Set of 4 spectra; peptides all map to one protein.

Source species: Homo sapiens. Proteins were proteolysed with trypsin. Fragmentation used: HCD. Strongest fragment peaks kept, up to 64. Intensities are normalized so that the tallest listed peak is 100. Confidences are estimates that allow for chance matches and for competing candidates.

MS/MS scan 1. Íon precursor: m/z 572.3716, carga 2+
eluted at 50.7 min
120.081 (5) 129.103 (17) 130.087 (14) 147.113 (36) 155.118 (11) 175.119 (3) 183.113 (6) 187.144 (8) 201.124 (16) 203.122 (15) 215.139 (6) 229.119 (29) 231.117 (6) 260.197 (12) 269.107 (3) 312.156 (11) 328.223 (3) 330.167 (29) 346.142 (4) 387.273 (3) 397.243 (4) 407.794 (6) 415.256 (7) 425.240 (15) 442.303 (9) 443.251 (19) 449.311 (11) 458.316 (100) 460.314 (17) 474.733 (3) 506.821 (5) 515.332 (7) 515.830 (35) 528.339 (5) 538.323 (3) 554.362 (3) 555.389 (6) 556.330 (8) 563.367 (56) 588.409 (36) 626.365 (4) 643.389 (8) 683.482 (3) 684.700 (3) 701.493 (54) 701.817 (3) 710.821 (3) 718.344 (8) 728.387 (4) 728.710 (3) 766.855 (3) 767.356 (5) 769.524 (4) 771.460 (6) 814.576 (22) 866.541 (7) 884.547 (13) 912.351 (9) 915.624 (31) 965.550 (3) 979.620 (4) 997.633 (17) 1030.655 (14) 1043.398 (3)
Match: LDTLIKSLLK (confidence 0.99)
Annotated peaks: {"129.103": "y1-H2O", "130.087": "y1-NH3", "147.113": "y1", "187.144": "internal-TL-CO", "201.124": "a2", "215.139": "internal-TL", "229.119": "b2", "260.197": "y2", "312.156": "b3-H2O", "328.223": "internal-TLI", "330.167": "b3", "407.794": "y7++", "415.256": "a4", "425.240": "b4-H2O", "442.303": "y4-H2O", "443.251": "b4", "449.311": "y8-H2O++", "458.316": "y8++", "460.314": "y4", "506.821": "y9-H2O++", "515.830": "y9++", "528.339": "a5", "538.323": "b5-H2O", "556.330": "b5", "563.367": "prec-H2O++", "588.409": "y5", "683.482": "y6-H2O", "701.493": "y6", "771.460": "b7", "814.576": "y7", "866.541": "b8-H2O", "884.547": "b8", "915.624": "y8", "979.620": "b9-H2O", "997.633": "b9", "1030.655": "y9"}

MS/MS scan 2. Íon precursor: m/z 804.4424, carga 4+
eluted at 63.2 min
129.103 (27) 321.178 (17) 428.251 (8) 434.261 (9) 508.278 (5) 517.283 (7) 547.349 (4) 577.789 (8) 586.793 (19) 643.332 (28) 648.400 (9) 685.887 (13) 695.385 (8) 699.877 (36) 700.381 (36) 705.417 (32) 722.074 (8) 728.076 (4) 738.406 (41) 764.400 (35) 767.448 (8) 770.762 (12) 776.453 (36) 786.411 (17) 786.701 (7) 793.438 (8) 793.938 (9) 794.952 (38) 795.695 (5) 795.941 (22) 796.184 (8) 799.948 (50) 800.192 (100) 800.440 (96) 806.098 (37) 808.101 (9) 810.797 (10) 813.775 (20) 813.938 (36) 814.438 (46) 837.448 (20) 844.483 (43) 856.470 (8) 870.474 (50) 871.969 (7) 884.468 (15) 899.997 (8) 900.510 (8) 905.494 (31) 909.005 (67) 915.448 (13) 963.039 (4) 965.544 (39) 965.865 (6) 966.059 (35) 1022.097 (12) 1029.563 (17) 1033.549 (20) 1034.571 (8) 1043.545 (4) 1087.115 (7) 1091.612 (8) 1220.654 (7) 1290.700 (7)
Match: KGELTQEEKELLEVIGKGTVQEAGTLLSSK (confidence 0.99)
Annotated peaks: {"129.103": "y1-H2O", "321.178": "y3", "428.251": "b4", "434.261": "y4", "508.278": "y10-H2O++", "517.283": "y10++", "547.349": "y5", "577.789": "b10-H2O++", "586.793": "b10++", "643.332": "b11++", "648.400": "y6", "699.877": "b12++", "700.381": "b12++ isotope", "705.417": "y7", "728.076": "b20+++", "738.406": "y15++", "764.400": "b13++", "767.448": "y22+++", "770.762": "b21+++", "776.453": "y8", "786.411": "b7", "794.952": "y16++", "799.948": "prec-H2O++++", "800.192": "prec-NH3++++", "800.440": "prec-NH3++++ isotope", "813.775": "b22+++", "813.938": "b14++", "814.438": "b14++ isotope", "837.448": "b23+++", "844.483": "y17++", "856.470": "b24+++", "870.474": "b15++", "899.997": "y18-H2O++", "905.494": "y9", "909.005": "y18++", "915.448": "b8", "963.039": "b17++", "965.544": "y19++", "1022.097": "y20++", "1029.563": "y29+++", "1033.549": "y10", "1043.545": "b9", "1091.612": "b20++", "1290.700": "y13"}

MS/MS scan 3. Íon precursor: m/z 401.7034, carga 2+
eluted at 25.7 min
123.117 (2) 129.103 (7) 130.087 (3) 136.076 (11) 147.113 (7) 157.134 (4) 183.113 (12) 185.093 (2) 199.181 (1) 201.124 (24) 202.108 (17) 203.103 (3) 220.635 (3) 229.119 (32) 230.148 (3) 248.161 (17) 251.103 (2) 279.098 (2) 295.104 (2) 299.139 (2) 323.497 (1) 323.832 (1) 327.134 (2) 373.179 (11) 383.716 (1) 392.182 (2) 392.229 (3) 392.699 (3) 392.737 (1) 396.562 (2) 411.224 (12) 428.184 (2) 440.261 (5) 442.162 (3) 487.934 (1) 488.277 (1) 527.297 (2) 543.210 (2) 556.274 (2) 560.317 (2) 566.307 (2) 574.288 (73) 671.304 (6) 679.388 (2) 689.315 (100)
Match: LDYYTK (confidence 0.99)
Annotated peaks: {"129.103": "y1-H2O", "130.087": "y1-NH3", "136.076": "imm(Y)", "147.113": "y1", "201.124": "a2", "229.119": "b2", "230.148": "y2-H2O", "248.161": "y2", "251.103": "internal-DY-CO", "279.098": "internal-DY", "299.139": "internal-YY-CO", "327.134": "internal-YY", "392.182": "b3", "392.699": "prec-H2O++", "411.224": "y3", "428.184": "internal-YYT", "442.162": "internal-DYY", "543.210": "internal-DYYT", "556.274": "y4-H2O", "574.288": "y4", "671.304": "y5-H2O", "689.315": "y5"}

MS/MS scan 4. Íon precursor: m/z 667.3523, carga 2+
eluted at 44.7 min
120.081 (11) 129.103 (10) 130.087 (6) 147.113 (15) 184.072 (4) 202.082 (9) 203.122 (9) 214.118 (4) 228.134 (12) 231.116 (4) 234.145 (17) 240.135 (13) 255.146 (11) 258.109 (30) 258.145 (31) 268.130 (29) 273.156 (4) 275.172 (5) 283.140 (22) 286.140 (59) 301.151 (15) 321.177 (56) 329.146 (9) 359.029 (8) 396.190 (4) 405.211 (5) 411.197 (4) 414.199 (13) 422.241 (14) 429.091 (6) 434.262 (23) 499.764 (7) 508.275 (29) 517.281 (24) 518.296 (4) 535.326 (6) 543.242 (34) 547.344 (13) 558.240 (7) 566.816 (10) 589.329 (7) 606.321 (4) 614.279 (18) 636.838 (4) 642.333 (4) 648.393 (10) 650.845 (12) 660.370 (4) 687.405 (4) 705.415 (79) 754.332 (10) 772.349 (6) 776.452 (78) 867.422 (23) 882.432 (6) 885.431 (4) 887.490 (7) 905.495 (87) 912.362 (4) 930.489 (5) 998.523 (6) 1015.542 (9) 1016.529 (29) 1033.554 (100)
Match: [Carbamyl]-GTVQEAGTLLSSK (confidence 0.99)
Annotated peaks: {"129.103": "y1-H2O", "130.087": "y1-NH3", "147.113": "y1", "184.072": "b2-H2O", "202.082": "b2", "228.134": "internal-VQ", "234.145": "y2", "258.109": "internal-QE", "273.156": "a3", "283.140": "b3-H2O", "301.151": "b3", "321.177": "y3", "329.146": "internal-QEA", "411.197": "b4-H2O", "434.262": "y4", "508.275": "y10-H2O++", "517.281": "y10++", "547.344": "y5", "566.816": "y11++", "648.393": "y6", "687.405": "y7-H2O", "705.415": "y7", "776.452": "y8", "882.432": "b9-H2O", "887.490": "y9-H2O", "905.495": "y9", "1015.542": "y10-H2O", "1016.529": "y10-NH3", "1033.554": "y10"}

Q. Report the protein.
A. Ankyrin repeat and MYND domain-containing protein 2 (ANKMY2, Q8IV38).

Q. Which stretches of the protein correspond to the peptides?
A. KGELTQEEKELLEVIGKGTVQEAGTLLSSK (6-35), GTVQEAGTLLSSK (23-35), LDYYTK (141-146), LDTLIKSLLK (243-252).

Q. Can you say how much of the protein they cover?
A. Residue count: 46 covered of 441 total (10%).